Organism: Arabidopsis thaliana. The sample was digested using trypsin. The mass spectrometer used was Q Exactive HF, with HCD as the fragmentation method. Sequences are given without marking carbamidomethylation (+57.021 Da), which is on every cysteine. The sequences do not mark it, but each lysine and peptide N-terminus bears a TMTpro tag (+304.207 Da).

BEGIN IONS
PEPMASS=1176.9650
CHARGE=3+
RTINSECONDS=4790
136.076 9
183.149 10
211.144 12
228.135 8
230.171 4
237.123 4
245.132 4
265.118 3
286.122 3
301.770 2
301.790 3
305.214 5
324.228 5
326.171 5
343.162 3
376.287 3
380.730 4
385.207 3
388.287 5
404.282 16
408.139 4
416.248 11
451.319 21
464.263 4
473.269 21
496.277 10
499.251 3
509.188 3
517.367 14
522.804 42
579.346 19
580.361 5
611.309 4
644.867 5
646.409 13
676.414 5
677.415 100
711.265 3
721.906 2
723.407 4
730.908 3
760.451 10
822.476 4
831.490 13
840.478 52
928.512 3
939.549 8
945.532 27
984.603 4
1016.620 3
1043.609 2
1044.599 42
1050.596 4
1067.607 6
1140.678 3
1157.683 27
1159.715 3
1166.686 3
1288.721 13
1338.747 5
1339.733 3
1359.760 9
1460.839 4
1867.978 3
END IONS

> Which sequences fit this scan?
1. VIENANVIMATYEDPLLGDVQVYPEK (99%)

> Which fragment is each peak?
451.319	y(1)
580.361	y(2)
677.415	y(3)
840.478	y(4)
939.549	y(5)
1067.607	y(6)
404.282	b(1)
517.367	b(2)
646.409	b(3)
760.451	b(4)
831.490	b(5)
945.532	b(6)
1044.599	b(7)
1157.683	b(8)
1288.721	b(9)
1359.760	b(10)
928.512	b(6)-NH3
376.287	a(1)
183.149	internal PL-CO
211.144	internal PL
228.135	internal VQ
237.123	internal TY-CO
245.132	internal IM
265.118	internal TY
324.228	internal PLL
326.171	internal DPL
343.162	internal DVQ
385.207	internal LGDV
408.139	internal YED
496.277	internal PLLGD
509.188	internal TYED
136.076	immonium Y
305.214	whole tag

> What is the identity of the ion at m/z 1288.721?
You are looking at b(9) at m/z 1288.721, which corresponds to the first 9 residues (VIENANVIM), charge 1+.

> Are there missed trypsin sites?
No.